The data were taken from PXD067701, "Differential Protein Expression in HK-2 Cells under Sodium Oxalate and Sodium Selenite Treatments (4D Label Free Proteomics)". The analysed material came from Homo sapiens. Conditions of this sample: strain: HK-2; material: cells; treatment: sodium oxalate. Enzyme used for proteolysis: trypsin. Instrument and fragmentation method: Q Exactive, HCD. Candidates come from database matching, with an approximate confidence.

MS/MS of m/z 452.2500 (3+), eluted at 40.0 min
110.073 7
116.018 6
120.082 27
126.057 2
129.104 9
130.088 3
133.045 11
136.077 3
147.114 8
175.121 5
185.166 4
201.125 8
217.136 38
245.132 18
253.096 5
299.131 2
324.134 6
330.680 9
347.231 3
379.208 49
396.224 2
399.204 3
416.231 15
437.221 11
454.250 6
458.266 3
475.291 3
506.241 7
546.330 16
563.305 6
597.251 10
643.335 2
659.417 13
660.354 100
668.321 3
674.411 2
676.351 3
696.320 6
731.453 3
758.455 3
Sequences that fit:
1. HDALC[+57.0215]VLAQTVK (near certain)
Mods: carbamidomethylation on C5; Molecular formula: C58H99N17O18S; Calculated monoisotopic mass: 1353.7075 Da; Explained intensity: 27%; Bonds covered: 9 of 11; Protein: T-complex protein 1 subunit beta (CCT2, P78371); Protein positions: 391-402; Protein's organism: Homo sapiens; Precursor neutral mass: 1353.728 Da; Order not fixed by the main ion series: H1-D2, T10-V11
Peak assignments: 110.073 immonium H, 129.104 y1-H2O, 130.088 y1-NH3, 133.045 immonium C(cam), 147.114 y1, 253.096 b2, 299.131 b5 2+, 324.134 b3, 347.231 y3, 437.221 b4, 458.266 y4-NH3, 475.291 y4, 546.330 y5, 597.251 b5, 659.417 y6, 668.321 a6, 696.320 b6